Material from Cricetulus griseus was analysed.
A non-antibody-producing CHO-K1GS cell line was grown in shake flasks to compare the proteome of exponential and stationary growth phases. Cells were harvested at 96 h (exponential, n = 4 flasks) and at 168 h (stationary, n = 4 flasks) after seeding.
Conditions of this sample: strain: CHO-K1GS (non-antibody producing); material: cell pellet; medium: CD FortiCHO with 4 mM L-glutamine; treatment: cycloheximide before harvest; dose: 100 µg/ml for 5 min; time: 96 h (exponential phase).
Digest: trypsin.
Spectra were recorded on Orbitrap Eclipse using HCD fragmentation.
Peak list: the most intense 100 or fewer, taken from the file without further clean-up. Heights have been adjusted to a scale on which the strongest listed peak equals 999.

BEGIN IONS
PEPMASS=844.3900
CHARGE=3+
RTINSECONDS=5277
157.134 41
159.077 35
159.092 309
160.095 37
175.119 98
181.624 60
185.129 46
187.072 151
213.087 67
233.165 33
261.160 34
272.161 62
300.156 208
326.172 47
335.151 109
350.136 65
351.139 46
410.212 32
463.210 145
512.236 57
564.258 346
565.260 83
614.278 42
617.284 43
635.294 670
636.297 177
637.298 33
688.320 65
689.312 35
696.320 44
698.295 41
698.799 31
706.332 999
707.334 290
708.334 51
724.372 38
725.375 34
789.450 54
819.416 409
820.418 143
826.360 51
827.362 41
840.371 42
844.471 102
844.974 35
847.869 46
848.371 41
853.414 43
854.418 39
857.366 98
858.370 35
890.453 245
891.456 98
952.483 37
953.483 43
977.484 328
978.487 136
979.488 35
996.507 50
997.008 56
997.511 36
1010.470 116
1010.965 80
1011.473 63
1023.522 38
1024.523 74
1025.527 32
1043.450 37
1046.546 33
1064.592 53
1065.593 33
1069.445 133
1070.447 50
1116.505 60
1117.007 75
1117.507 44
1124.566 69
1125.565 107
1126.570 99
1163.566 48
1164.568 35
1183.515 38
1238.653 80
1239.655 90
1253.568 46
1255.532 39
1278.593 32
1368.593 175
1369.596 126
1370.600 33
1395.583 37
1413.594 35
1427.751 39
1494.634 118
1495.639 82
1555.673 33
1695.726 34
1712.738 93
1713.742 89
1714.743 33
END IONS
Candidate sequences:
1. GELPDPSGSGLDQDWSAIAATQC(cam)R | 0.99
Modifications: carbamidomethylation on C23; Error: +3.5 ppm; Intensity explained: 70%; Residues whose order the peaks leave open: G1-E2, P4-D5, P6-S7, G8-S9, G10-Q13
Fragment annotation: 706.332 = y6; 635.294 = y5; 819.416 = y7; 564.258 = y4; 977.484 = y9; 159.092 = immonium W; 707.334 = y6 M+1; 890.453 = y8; 300.156 = b3; 636.297 = y5 M+1; 1368.593 = b14; 187.072 = b2; 463.210 = y3; 820.418 = y7 M+1; 978.487 = y9 M+1; 1369.596 = b14 M+1; 335.151 = y2; 891.456 = y8 M+1; 175.119 = y1; 1712.738 = b17; 1713.742 = b17 M+1; 565.260 = y4 M+1; 1117.007 = y21^2 M+1; 213.087 = int. PD; 688.320 = y6-H2O; 272.161 = a3; 1116.505 = y21^2; 512.236 = b5; 708.334 = y6 M+2; 1163.566 = y10; 326.172 = int. LPD; 1253.568 = b13; 185.129 = int. AI; 1117.507 = y21^2 M+2; 696.320 = b7; 617.284 = y5-H2O; 840.371 = b9; 157.134 = int. AI-CO; 160.095 = immonium W M+1; 159.077 = a2; 1164.568 = y10 M+1; 689.312 = y6-NH3; 979.488 = y9 M+2; 1695.726 = b17-NH3; 1714.743 = b17 M+2; 1370.600 = b14 M+2; 637.298 = y5 M+2; 410.212 = y7^2; 1278.593 = y11